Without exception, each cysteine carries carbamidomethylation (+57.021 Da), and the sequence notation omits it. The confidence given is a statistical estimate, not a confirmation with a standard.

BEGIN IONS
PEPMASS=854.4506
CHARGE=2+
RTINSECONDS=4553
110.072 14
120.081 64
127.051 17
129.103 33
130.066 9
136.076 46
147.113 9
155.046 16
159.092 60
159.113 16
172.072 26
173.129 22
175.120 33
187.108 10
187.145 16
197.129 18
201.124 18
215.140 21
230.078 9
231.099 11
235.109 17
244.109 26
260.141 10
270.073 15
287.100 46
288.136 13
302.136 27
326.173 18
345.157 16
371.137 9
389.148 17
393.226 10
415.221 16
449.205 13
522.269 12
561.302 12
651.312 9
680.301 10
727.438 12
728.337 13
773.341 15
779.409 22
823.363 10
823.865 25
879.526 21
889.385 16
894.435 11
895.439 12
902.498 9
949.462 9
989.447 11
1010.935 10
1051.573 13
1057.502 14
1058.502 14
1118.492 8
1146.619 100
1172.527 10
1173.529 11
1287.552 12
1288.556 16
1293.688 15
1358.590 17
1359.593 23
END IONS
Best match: ITEAFPFELVGETVR (90%)
Modified residues: none
Chemical formula: C79H122N18O24
Error: -0.8 ppm
Share of listed intensity explained: 30%
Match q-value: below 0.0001
Stretches of unproven order: I1-T2, E3-A4, P6-F7, E8-V10, G11-V14
Interpreted peaks: immonium F = 120.081 | y1 = 175.120 | a2 = 187.145 | b2-H2O = 197.129 | b2 = 215.140 | int. TEA = 302.136 | b3-H2O = 326.173 | b4 = 415.221 | int. TEAF = 449.205 | y5 = 561.302 | y8 = 902.498 | y10 = 1146.619 | y11 = 1293.688

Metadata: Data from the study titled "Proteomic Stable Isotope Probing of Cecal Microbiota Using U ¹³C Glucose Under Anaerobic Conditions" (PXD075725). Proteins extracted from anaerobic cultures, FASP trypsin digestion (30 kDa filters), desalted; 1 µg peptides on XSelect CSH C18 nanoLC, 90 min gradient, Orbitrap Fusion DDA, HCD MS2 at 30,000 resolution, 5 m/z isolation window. Experimental condition: organism: mouse cecal microbiota; treatment: 100% U-13C glucose labelling; medium: deoxygenated M9 medium with 0.3 g/L sodium thioglycolate; setting: anaerobic incubation. enzyme=trypsin. Fragmentation: HCD; instrument: Orbitrap Fusion Lumos.